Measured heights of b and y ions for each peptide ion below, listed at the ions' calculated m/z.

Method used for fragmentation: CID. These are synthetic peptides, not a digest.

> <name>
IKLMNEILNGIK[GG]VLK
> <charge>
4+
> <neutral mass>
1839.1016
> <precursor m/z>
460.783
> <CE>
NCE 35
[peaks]
147.113: 20 "y1"
201.139: 11 "y4 3+"
238.834: 3 "y5 3+"
242.186: 15 "b2"
257.841: 5 "y6 3+"
260.197: 20 "y2"
295.855: 7 "y7 3+"
300.681: 5 "b5 2+"
301.205: 19 "y4 2+"
333.550: 16 "y8 3+"
355.270: 4 "b3"
357.747: 13 "y5 2+"
359.265: 43 "y3"
365.202: 31 "b6 2+"
371.245: 18 "y9 3+"
386.258: 15 "y6 2+"
421.744: 28 "b7 2+"
443.279: 96 "y7 2+"
452.273: 93 "y11 3+"
478.286: 7 "b8 2+"
486.311: 6 "b4"
494.622: 15 "b12 3+"
495.953: 6 "y12 3+"
499.821: 86 "y8 2+"
527.645: 12 "b13 3+"
533.648: 27 "y13 3+"
535.307: 8 "b9 2+"
556.364: 79 "y9 2+"
563.818: 32 "b10 2+"
565.339: 28 "b14 3+"
576.346: 100 "y14 3+"
600.354: 8 "b5"
601.403: 95 "y4"
620.885: 31 "y10 2+"
677.906: 20 "y11 2+"
714.487: 4 "y5"
729.396: 24 "b6"
741.429: 10 "b12 2+"
743.427: 1 "y12 2+"
771.509: 11 "y6"
790.963: 8 "b13 2+"
842.480: 6 "b7"
864.016: 1 "y14 2+"
885.552: 6 "y7"
955.565: 2 "b8"
998.636: 5 "y8"
1126.629: 2 "b10"
//

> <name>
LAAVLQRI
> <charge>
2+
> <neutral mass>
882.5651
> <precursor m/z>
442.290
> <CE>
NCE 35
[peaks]
132.102: 3 "y1"
185.128: 35 "b2"
256.166: 26 "b3"
265.176: 1 "y4 2+"
288.203: 8 "y2"
314.711: 1 "y5 2+"
350.229: 15 "y6 2+"
355.234: 46 "b4"
376.742: 28 "b7 2+"
385.748: 16 "y7 2+"
416.262: 43 "y3"
468.318: 22 "b5"
529.346: 100 "y4"
596.377: 9 "b6"
628.414: 31 "y5"
699.451: 76 "y6"
752.478: 9 "b7"
770.488: 10 "y7"
//

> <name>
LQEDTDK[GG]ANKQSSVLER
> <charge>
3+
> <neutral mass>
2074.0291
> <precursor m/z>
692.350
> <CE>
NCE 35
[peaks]
242.150: 14 "b2"
304.162: 1 "y2"
371.193: 4 "b3"
417.246: 4 "y3"
472.720: 1 "b7 2+"
473.769: 3 "y8 2+"
486.219: 3 "b4"
516.314: 4 "y4"
530.791: 7 "y9 2+"
565.260: 1 "b9 2+"
566.309: 6 "y10 2+"
587.267: 2 "b5"
603.346: 9 "y5"
629.307: 4 "b10 2+"
702.294: 2 "b6"
736.852: 5 "b12 2+"
744.892: 7 "y12 2+"
780.368: 1 "b13 2+"
795.416: 18 "y13 2+"
818.437: 14 "y7"
829.903: 4 "b14 2+"
852.929: 28 "y14 2+"
886.445: 1 "b15 2+"
917.451: 100 "y15 2+"
944.432: 2 "b7"
946.532: 2 "y8"
950.966: 2 "b16 2+"
981.480: 4 "y16 2+"
1015.469: 3 "b8"
1060.575: 2 "y9"
1129.512: 2 "b9"
1131.612: 1 "y10"
//

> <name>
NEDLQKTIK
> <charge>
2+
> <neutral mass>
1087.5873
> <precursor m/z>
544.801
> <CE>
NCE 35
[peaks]
244.093: 37 "b2"
245.173: 4 "y4 2+"
260.197: 12 "y2"
359.120: 37 "b3"
361.245: 33 "y3"
365.745: 10 "y6 2+"
415.206: 14 "b7 2+"
423.258: 65 "y7 2+"
471.748: 13 "b8 2+"
472.204: 18 "b4"
487.779: 68 "y8 2+"
489.340: 34 "y4"
600.262: 23 "b5"
617.398: 35 "y5"
728.357: 9 "b6"
730.482: 54 "y6"
829.405: 20 "b7"
845.509: 100 "y7"
942.489: 32 "b8"
974.552: 4 "y8"
//